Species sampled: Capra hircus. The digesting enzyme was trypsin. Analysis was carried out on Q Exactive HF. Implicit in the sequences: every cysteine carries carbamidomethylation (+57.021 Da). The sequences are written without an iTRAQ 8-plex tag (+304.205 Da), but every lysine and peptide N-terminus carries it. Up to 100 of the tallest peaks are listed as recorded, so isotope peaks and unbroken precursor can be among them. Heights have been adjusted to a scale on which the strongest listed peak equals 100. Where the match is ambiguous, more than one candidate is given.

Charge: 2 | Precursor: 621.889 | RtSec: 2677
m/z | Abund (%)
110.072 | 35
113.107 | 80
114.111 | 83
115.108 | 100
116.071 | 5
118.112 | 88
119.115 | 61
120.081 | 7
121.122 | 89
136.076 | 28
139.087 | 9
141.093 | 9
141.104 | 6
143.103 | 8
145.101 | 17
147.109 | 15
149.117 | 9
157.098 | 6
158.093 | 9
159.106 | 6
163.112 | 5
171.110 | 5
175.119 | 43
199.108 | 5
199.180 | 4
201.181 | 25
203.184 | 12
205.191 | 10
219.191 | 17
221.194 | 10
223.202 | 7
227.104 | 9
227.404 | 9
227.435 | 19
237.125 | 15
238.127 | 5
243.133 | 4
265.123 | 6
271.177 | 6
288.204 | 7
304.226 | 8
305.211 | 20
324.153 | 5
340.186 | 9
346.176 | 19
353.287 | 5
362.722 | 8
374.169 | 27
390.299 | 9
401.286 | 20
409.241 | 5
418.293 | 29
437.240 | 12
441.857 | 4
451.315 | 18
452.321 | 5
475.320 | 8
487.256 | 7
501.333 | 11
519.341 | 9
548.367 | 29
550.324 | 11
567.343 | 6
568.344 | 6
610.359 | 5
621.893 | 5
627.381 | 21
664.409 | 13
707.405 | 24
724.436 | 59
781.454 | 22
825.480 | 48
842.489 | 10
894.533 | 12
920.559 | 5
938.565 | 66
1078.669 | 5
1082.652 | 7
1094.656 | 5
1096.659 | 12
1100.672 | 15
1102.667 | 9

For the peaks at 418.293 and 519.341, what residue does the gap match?
Subtraction gives 101.048, which matches the residue mass of threonine (T) (101.048).

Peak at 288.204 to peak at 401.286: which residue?
The residue matching the gap of 113.082 is leucine or isoleucine (L/I), residue mass 113.084.

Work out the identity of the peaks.
- 113.107: reporter
- 114.111: reporter
- 115.108: reporter
- 118.112: reporter
- 119.115: reporter
- 121.122: reporter
- 158.093: y1-NH3
- 175.119: y1
- 271.177: y2-NH3
- 288.204: y2
- 305.211: cleaved tag
- 324.153: int(PPE)
- 340.186: int(PEL)
- 362.722: y6++
- 390.299: a1
- 401.286: y3
- 418.293: b1
- 437.240: int(PPEL)
- 501.333: b2-H2O
- 519.341: b2
- 550.324: int(PPELL)
- 610.359: y5-NH3
- 627.381: y5
- 707.405: y6-NH3
- 724.436: y6
- 825.480: y7
- 842.489: b5

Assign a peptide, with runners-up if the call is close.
{"ITPPELLR": "very high, 99%"}

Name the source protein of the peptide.
Leukocyte surface antigen CD47 (A0A8C2NAV0), residues 80 to 87 (not unique: other genes encoding it, 6).

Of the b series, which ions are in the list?
b1, b2 and b5.

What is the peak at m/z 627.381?
At m/z 627.381: y5, corresponding to the last 5 residues (PELLR), charge 1+.

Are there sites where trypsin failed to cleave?
No site was missed.